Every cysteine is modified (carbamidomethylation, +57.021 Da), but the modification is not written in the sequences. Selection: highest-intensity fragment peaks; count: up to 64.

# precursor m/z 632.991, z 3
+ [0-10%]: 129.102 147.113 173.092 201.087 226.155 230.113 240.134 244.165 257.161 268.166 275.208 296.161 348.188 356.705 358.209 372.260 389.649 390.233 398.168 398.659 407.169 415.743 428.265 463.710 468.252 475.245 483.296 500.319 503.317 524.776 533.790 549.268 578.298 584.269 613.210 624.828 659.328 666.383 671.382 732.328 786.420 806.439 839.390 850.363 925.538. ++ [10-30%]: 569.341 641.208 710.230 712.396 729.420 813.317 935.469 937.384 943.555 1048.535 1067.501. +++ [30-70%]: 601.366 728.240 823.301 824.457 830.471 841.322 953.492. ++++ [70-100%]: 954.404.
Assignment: DNCNHSILLTQTQKPK, 99%
Formula: C79H133N25O27S
Cleavages seen: 11 of 15
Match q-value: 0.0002
Neutral mass: 1895.951 Da
Identified fragments: 147.113 -> y1 +K, 244.165 -> y2 +P, 372.260 -> y3 +K, 500.319 -> y4 +Q, 601.366 -> y5 +T, 729.420 -> y6 +Q, 830.471 -> y7 +T, 415.743 -> y7²⁺, 943.555 -> y8 +L, 641.208 -> b5, 728.240 -> b6 +S, 841.322 -> b7 +I, 954.404 -> b8 +L, 1067.501 -> b9 +L, 129.102 -> y1-H2O, 226.155 -> y2-H2O, 483.296 -> y4-NH3, 712.396 -> y6-NH3, 356.705 -> y6-NH3²⁺, 925.538 -> y8-H2O, 710.230 -> b6-H2O, 937.384 -> b8-NH3, 613.210 -> a5, 230.113 -> TQ internal, 257.161 -> QK internal, 358.209 -> TQK internal
Another precursor seems to contribute: EAIEGTYIDKK/2 at m/z 633.83, with 201.087 -> b2, 275.208 -> y2, 390.233 -> y3, 503.317 -> y4, 666.383 -> y5, 953.492 -> y8

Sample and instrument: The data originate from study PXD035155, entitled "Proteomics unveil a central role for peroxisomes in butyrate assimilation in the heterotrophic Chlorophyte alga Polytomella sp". Organism(s): Polytomella sp. SAG 198.80. Enzyme used for proteolysis: trypsin. Recorded on Q Exactive HF.